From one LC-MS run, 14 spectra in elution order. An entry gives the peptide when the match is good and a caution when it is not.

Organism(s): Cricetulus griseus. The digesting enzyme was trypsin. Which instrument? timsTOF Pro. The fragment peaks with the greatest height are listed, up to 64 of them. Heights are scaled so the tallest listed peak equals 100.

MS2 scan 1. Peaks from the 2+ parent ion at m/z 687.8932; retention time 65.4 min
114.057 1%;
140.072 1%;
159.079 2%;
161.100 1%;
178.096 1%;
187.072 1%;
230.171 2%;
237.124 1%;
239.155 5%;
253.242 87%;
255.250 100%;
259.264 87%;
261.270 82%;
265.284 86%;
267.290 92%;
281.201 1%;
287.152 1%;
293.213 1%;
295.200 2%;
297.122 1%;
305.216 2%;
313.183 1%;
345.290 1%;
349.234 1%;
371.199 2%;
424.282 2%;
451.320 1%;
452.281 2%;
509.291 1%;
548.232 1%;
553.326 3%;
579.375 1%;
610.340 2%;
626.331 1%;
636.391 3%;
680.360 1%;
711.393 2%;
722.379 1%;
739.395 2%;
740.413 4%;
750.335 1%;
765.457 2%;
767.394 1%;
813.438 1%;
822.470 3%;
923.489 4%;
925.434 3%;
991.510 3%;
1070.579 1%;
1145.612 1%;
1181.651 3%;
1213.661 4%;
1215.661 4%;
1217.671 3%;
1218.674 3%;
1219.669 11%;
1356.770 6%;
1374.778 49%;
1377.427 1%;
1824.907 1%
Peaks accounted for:
intact tag: 305.216
a1: 424.282
y1: 451.320
b1: 452.281
b2: 553.326
y2: 579.375
b3: 610.340
y3: 636.391
a4: 711.393
b4: 739.395
y4: 765.457
y5: 822.470
prec: 1374.778
Possible identities:
  (+304.21)-FTGEGQK(+304.21): fairly high, 85%
  anything else: very low, 15%
Modified residues: a TMTpro tag on the N-terminus and a TMTpro tag on K7
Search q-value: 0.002
Termini: one end was not made by the enzyme
Residues the ladder does not order: none

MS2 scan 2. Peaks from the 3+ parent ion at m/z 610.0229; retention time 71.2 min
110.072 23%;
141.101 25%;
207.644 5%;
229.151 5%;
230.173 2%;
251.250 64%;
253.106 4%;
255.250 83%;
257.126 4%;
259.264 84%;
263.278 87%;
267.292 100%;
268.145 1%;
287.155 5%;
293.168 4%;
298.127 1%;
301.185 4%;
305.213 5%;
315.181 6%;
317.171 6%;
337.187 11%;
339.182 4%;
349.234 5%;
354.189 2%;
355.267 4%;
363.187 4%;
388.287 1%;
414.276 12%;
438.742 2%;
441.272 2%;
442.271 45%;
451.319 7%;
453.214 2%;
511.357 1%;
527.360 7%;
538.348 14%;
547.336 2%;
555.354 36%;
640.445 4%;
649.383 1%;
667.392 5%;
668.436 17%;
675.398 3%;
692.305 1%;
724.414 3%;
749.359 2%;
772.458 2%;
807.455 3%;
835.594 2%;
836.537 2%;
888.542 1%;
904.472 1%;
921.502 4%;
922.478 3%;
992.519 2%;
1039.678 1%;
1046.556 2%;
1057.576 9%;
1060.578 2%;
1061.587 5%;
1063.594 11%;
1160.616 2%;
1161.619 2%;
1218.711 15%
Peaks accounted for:
immonium H: 110.072
intact tag: 305.213
a1: 414.276
b1: 442.271
y1: 451.319
a2: 527.360
y2: 538.348
b2: 555.354
a3: 640.445
y3-H2O: 649.383
y3: 667.392
b3: 668.436
y4: 724.414
y5: 807.455
b5: 836.537
y6-NH3: 904.472
y6: 921.502
y7: 992.519
y8-NH3: 1046.556
y9: 1160.616
y9 13C: 1161.619
Possible identities:
  (+304.21)-HLIPAANT(-18.01)GESK(+304.21): fairly high, 90%
Modified residues: a TMTpro tag on the N-terminus, dehydration on T8 and a TMTpro tag on K12
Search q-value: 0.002
Residues the ladder does not order: P4-A5

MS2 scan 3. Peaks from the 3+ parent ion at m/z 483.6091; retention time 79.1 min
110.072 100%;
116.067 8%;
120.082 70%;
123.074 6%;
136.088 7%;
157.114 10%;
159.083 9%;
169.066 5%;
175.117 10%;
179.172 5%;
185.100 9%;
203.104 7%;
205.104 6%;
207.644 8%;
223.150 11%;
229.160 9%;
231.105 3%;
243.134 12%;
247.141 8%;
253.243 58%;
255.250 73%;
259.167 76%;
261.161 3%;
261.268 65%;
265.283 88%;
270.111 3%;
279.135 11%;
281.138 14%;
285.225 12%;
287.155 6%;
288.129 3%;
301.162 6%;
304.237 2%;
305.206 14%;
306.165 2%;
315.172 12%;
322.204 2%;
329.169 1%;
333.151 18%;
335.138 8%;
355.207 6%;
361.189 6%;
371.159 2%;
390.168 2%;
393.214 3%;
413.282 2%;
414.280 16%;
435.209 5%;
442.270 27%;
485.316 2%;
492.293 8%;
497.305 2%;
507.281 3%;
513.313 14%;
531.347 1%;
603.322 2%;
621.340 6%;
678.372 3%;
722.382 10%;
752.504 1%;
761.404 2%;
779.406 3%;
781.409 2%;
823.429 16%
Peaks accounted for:
immonium H: 110.072
immonium F: 120.082
y1: 175.117
a1: 414.280
b1: 442.270
a2: 485.316
y4: 492.293
b2: 513.313
y5-H2O: 603.322
y5: 621.340
y6: 722.382
y7: 823.429
Possible identities:
  (+304.21)-HALTTEGIFR: fairly high, 85%
  anything else: very low, 15%
Modified residues: a TMTpro tag on the N-terminus
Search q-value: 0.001
Termini: one end was not made by the enzyme
Residues the ladder does not order: G7-F9

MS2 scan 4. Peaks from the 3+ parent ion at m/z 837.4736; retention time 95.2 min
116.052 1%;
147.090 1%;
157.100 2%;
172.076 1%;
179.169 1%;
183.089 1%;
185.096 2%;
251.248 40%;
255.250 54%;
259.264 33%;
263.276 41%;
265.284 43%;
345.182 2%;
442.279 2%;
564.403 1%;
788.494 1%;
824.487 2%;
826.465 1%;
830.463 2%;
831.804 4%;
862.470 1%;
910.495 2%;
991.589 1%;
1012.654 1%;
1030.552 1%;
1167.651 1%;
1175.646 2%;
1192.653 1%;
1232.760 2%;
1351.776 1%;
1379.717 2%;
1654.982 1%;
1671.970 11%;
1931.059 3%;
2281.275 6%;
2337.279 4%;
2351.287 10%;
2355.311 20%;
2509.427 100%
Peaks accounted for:
b4: 788.494
prec-NH3^3: 831.804
y3: 1012.654
b12^2: 1030.552
b11: 1931.059
Possible identities:
  (+304.21)-QLEITTSEYEK(+304.21)EK(+304.21): low, 50%
  anything else: low, 50%

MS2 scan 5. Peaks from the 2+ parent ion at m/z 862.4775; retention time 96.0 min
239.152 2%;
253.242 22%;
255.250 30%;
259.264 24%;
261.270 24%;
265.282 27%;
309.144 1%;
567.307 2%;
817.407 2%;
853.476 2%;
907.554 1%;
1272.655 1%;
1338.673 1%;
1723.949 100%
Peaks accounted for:
b2: 567.307
b4: 817.407
prec-H2O^2: 853.476
y6: 907.554
y9: 1272.655
prec: 1723.949
Possible identities:
  (+304.21)-FDYSGSQAIK(+304.21): fairly high, 85%
  anything else: very low, 15%
Modified residues: a TMTpro tag on the N-terminus and a TMTpro tag on K10
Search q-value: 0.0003
Termini: one end was not made by the enzyme
Residues the ladder does not order: Y3-S4, G5-K10

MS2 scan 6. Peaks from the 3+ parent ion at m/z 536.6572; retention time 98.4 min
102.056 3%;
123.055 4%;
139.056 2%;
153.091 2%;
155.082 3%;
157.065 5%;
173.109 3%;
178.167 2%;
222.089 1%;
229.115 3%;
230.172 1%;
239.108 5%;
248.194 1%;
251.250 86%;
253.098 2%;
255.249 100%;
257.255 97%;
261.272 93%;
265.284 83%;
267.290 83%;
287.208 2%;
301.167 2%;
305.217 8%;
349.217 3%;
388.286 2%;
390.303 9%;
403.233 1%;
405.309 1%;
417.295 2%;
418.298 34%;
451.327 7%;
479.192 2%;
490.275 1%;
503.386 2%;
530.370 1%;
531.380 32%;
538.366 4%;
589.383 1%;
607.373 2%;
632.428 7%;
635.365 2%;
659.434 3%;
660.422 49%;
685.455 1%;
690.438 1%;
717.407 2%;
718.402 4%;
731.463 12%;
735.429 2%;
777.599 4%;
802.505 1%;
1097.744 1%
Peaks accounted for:
immonium E: 102.056
a1: 390.303
b1: 418.298
y1: 451.327
a2: 503.386
b2: 531.380
y3: 607.373
a3: 632.428
b3: 660.422
y4-NH3: 718.402
b4: 731.463
y4: 735.429
b5: 802.505
Possible identities:
  (+304.21)-LLEAAAQSS(-18.01)K(+304.21): low, 45%
  (+304.21)-LLEAAAQS(-18.01)SK(+304.21): low, 45%
The peaks do not settle the modification site.

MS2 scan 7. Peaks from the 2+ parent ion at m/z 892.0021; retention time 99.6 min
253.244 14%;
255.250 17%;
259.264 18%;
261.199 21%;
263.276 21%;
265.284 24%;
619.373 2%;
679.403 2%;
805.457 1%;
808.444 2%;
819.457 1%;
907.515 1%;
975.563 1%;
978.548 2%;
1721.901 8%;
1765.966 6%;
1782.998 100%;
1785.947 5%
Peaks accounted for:
b3: 619.373
y4: 679.403
b4: 805.457
y5: 808.444
y6: 907.515
b6: 975.563
y7: 978.548
prec: 1782.998
Possible identities:
  (+304.21)-SNLWAVEGGNK(+304.21): fairly high, 90%
Modified residues: a TMTpro tag on the N-terminus and a TMTpro tag on K11
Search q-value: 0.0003
Termini: one end was not made by the enzyme
Residues the ladder does not order: S1-L3, G8-K11

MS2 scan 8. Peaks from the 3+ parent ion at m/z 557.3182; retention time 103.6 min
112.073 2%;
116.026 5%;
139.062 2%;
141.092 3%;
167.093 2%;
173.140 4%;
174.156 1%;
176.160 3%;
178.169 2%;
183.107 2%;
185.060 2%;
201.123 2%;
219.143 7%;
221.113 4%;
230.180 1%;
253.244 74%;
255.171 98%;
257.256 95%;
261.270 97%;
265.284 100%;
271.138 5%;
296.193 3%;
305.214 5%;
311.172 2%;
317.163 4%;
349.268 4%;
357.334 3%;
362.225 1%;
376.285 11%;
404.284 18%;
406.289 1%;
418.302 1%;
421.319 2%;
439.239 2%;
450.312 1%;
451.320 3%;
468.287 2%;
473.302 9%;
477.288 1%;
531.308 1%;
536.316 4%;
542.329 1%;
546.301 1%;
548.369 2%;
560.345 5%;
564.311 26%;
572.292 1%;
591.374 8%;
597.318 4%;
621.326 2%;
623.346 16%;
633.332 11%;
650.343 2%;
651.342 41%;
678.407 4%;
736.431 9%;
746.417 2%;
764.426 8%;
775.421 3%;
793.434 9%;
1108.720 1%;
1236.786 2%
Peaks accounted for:
y3^2: 296.193
intact tag: 305.214
a1: 376.285
b1: 404.284
y1: 451.320
a2: 536.316
b2-H2O: 546.301
b2: 564.311
y3: 591.374
a3: 623.346
b3-H2O: 633.332
b3: 651.342
y4: 678.407
a4: 736.431
b4-H2O: 746.417
b4: 764.426
y5-H2O: 775.421
y5: 793.434
Possible identities:
  (+304.21)-VC(+57.02)SLIDSGT(-18.01)K(+304.21): medium, 80%
  anything else: very low, 20%

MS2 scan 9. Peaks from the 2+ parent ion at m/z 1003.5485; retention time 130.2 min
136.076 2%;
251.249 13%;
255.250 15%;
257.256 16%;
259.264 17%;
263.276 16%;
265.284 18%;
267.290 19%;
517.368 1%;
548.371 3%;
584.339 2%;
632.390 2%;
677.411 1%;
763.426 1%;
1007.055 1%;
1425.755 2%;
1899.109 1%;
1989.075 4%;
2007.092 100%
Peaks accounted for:
immonium Y: 136.076
b2: 517.368
y2: 548.371
b3: 632.390
y3: 677.411
Possible identities:
  (+304.21)-VLDQYQMFEPK(+304.21): medium, 75%
  anything else: very low, 25%

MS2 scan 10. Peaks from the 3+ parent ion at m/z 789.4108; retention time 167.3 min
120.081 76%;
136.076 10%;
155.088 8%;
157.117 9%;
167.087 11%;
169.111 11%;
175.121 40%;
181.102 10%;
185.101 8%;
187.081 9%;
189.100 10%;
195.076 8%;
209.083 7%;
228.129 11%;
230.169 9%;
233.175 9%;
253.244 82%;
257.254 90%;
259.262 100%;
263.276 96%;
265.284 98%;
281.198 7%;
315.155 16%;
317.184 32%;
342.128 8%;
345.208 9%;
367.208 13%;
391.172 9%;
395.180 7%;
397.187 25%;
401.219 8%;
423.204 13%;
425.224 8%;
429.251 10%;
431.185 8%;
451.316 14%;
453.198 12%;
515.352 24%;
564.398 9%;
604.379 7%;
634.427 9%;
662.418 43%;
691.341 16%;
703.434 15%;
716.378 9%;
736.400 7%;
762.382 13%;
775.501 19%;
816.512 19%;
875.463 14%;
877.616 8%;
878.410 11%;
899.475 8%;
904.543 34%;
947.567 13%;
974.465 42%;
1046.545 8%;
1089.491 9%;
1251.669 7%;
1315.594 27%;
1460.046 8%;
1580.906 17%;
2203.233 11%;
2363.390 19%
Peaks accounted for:
immonium F: 120.081
y1: 175.121
int(PED): 342.128
b2: 515.352
a3: 634.427
b3: 662.418
b4: 775.501
b5: 904.543
y8: 974.465
y9: 1089.491
y11: 1315.594
Possible identities:
  (+304.21)-PLFLEFPEDPNTWSVDR: fairly high, 90%
Modified residues: a TMTpro tag on the N-terminus
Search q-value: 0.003
Residues the ladder does not order: P1-L2, P7-E8, P10-D16

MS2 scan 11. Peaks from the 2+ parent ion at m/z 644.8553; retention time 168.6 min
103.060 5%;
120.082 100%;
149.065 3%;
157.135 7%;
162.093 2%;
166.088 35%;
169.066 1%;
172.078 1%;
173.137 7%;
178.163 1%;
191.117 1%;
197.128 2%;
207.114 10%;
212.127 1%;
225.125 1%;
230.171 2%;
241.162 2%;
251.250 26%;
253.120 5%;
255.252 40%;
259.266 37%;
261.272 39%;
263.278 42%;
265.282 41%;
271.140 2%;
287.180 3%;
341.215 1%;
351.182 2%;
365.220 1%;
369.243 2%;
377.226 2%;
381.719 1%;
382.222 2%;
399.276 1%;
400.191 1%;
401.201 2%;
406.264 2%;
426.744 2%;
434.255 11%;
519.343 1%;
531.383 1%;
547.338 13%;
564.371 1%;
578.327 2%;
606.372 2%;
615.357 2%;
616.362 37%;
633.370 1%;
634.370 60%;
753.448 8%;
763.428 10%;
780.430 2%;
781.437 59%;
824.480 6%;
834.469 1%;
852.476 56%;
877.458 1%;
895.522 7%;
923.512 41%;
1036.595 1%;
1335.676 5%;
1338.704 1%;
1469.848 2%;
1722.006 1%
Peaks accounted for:
immonium F: 120.082
y1: 166.088
y2: 253.120
a1: 406.264
b1: 434.255
a2: 519.343
b2: 547.338
a3: 606.372
b3-H2O: 616.362
b3: 634.370
a4: 753.448
b4-H2O: 763.428
b4: 781.437
a5: 824.480
b5-H2O: 834.469
b5: 852.476
a6: 895.522
b6: 923.512
b7: 1036.595
Possible identities:
  (+304.21)-ELSFAALSF: high, 99%
Modified residues: a TMTpro tag on the N-terminus
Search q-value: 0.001
Termini: one end was not made by the enzyme
Residues the ladder does not order: none

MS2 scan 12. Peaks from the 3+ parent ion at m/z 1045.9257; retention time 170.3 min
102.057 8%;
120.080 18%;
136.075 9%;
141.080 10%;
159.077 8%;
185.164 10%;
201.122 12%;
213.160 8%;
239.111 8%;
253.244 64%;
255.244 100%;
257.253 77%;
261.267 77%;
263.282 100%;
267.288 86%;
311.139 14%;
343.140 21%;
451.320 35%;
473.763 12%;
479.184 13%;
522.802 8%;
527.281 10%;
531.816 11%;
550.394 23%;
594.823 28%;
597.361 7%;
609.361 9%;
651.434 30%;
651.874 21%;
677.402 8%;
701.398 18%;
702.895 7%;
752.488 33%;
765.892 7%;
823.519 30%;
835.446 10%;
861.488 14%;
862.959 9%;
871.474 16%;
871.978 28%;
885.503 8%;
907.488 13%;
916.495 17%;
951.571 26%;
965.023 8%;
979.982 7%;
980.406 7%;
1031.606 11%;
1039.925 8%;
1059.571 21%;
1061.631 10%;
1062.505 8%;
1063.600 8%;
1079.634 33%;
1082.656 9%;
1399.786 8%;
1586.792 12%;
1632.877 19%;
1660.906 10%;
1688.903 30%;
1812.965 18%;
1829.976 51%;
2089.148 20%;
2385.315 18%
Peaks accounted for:
y1: 451.320
y7-NH3^2: 531.816
y2: 550.394
y3: 651.434
y4: 752.488
y5: 823.519
y6: 951.571
prec-H2O^3: 1039.925
y7-H2O: 1061.631
y7: 1079.634
a13: 1660.906
b13: 1688.903
b15-H2O: 1812.965
Possible identities:
  (+304.21)-ILEGNDIELVSNSAALIQQATTVK(+304.21): fairly high, 90%
Modified residues: a TMTpro tag on the N-terminus and a TMTpro tag on K24
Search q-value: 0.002
Termini: one end was not made by the enzyme
Residues the ladder does not order: I1-S13, A14-I17

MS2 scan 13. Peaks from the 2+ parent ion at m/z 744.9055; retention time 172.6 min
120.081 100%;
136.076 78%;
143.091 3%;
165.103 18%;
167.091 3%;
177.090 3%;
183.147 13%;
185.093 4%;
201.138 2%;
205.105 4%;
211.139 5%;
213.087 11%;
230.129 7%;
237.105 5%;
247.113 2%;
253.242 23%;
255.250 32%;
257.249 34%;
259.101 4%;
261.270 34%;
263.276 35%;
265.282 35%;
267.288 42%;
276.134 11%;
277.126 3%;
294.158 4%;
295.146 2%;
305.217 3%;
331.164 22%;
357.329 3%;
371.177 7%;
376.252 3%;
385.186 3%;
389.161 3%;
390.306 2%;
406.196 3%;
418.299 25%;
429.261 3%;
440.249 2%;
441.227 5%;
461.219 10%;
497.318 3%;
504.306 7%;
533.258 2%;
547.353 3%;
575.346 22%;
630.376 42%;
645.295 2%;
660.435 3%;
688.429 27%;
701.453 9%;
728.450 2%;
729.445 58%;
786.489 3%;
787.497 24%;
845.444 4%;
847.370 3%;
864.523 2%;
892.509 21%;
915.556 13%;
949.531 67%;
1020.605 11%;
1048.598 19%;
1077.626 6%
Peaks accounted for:
immonium F: 120.081
immonium Y: 136.076
int(PD-CO): 185.093
int(PD): 213.087
y2-H2O: 276.134
a1: 390.306
b1: 418.299
b3: 630.376
a4: 701.453
b4: 729.445
b5: 892.509
b6: 949.531
a7: 1020.605
b7: 1048.598
Possible identities:
  (+304.21)-LPDVYGVFQF: high, 98%
Modified residues: a TMTpro tag on the N-terminus
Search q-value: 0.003
Termini: one end was not made by the enzyme
Residues the ladder does not order: P2-D3, F8-F10

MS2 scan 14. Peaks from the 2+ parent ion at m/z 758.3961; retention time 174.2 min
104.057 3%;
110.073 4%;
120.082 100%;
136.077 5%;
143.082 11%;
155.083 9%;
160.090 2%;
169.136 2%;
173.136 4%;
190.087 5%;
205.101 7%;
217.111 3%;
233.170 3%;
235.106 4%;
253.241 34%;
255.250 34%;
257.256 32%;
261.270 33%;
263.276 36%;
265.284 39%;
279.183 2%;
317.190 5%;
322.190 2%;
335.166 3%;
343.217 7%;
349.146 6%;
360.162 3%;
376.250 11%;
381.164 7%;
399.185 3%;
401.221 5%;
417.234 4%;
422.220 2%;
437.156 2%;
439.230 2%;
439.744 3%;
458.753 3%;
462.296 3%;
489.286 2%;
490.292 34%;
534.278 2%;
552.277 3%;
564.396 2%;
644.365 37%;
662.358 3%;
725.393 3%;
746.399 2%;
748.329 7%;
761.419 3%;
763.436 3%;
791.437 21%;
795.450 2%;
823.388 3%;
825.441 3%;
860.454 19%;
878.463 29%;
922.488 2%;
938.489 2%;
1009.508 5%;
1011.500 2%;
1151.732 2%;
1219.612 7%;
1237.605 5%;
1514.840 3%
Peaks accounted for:
immonium F: 120.082
int(FS): 235.106
b1: 376.250
a2: 462.296
b2: 490.292
b4: 644.365
a5: 763.436
b5: 791.437
b6-H2O: 860.454
b6: 878.463
b7: 1009.508
b9-H2O: 1219.612
b9: 1237.605
Possible identities:
  (+304.21)-ANPGFSMLDFL: high, 99%
Modified residues: a TMTpro tag on the N-terminus
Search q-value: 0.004
Termini: one end was not made by the enzyme
Residues the ladder does not order: P3-G4, L8-D9, F10-L11